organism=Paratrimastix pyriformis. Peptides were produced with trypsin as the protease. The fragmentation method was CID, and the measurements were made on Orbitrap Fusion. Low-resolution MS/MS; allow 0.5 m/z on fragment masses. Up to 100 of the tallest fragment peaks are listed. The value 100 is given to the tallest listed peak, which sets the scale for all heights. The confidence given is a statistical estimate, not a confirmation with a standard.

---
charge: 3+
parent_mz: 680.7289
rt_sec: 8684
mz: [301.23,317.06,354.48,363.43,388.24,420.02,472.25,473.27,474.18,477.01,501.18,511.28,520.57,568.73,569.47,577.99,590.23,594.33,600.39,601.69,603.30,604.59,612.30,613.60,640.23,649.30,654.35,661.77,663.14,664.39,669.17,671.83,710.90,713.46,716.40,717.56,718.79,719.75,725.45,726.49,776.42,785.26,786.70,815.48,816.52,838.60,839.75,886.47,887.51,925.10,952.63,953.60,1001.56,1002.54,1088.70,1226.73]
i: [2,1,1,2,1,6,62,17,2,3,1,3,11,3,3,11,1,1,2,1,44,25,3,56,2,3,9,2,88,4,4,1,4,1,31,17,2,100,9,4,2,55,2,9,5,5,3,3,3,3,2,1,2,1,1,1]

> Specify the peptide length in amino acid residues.
The peptide has 17 residues.

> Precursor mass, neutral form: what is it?
2039.165 Da [(m/z − 1.00728) × 3].

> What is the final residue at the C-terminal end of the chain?
Arginine, written R.

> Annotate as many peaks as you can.
y(4) 472.25, y(5) +M 603.30, y(6) +L 716.40, y(7) +V 815.48, y(8) +A 886.47, y(9) +D 1001.56, b(1) +[TMT6plex]-A 301.23, b(3) +PL 511.28, b(4) +T 612.30, b(5) +I 725.45, b(6) +L 838.60, b(7) +N 952.63, b(8) 2+ +S 520.57, b(9) 2+ +D 577.99, b(10) 2+ +A 613.60, b(11) 2+ +V 663.14, b(12) 2+ +L 719.75, b(13) 2+ +M 785.26, y(12)-H2O 2+ 649.30, b(9)-H2O 2+ 568.73, b(10)-H2O 2+ 604.59, b(11)-H2O 2+ or b(11)-NH3 2+ 654.35, y(4) iso1 473.27, y(6) iso1 717.56, b(5) iso1 726.49, y(7) iso1 816.52, b(6) iso1 839.75, b(7) iso1 953.60, y(9) iso1 1002.54

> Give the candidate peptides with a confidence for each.
[TMT6plex]-APLTILNSDAVLMPTVR
Confidence in the match: almost certain, 99%